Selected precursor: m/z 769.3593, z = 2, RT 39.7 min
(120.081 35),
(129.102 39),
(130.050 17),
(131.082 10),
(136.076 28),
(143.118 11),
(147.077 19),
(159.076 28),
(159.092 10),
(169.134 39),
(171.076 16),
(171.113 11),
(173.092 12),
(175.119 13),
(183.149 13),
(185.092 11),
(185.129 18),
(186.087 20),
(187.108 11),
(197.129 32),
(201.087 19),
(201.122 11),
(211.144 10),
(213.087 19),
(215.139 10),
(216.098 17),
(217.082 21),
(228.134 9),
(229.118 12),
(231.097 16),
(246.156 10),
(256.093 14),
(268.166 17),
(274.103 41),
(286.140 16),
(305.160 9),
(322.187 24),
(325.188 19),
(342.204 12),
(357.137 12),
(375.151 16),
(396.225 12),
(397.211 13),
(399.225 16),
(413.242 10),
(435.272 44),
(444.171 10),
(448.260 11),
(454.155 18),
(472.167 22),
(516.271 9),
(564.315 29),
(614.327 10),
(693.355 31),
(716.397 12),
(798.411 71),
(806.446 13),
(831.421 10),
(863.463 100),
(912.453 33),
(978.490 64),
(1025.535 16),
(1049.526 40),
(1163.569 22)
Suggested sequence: TGDTNADGLEEIRF, probability 99%
Formula: C64H100N18O26 | Calculated mass: 1536.7056 Da | Share of listed intensity explained: 48% | Bonds covered: 11 of 13 | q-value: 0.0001 | Protein match: Uncharacterized protein (AA0117_g11607, A0A4Q4N1H9) | Protein positions: 271-284 | Measured neutral mass: 1536.704 Da
Peaks accounted for: 120.081 -> immonium F, 131.082 -> a2, 143.118 -> int. GL-CO, 159.076 -> b2, 171.113 -> int. GL, 186.087 -> int. NA, 216.098 -> int. TN, 217.082 -> int. DT, 256.093 -> b3-H2O, 274.103 -> b3, 286.140 -> int. DGL, 305.160 -> y2-NH3, 322.187 -> y2, 357.137 -> b4-H2O, 375.151 -> b4, 435.272 -> y3, 472.167 -> b5-NH3, 564.315 -> y4, 693.355 -> y5, 806.446 -> y6, 863.463 -> y7, 978.490 -> y8, 1049.526 -> y9, 1163.569 -> y10

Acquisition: Peptides were generated by digestion with trypsin. Instrument | Q Exactive.